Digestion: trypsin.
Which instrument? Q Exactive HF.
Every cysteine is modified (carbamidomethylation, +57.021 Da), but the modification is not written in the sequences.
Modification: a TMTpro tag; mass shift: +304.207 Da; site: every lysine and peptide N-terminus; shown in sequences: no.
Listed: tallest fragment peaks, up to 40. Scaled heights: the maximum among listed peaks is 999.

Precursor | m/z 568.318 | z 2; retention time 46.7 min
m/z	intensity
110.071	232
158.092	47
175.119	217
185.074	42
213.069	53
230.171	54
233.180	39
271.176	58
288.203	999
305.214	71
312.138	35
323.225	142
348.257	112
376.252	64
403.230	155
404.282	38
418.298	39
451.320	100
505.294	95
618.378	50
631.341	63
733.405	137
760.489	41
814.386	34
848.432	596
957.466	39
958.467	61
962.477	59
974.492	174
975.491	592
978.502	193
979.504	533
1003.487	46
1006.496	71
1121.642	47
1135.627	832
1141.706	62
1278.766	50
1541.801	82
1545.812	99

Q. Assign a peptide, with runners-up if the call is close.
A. AELDDLR - 99%

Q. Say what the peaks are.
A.
- 158.092: y1-NH3
- 175.119: y1
- 271.176: y2-NH3
- 288.203: y2
- 305.214: intact tag
- 348.257: a1
- 376.252: b1
- 403.230: y3
- 505.294: b2
- 618.378: b3
- 631.341: y5
- 733.405: b4
- 848.432: b5
- 1135.627: precursor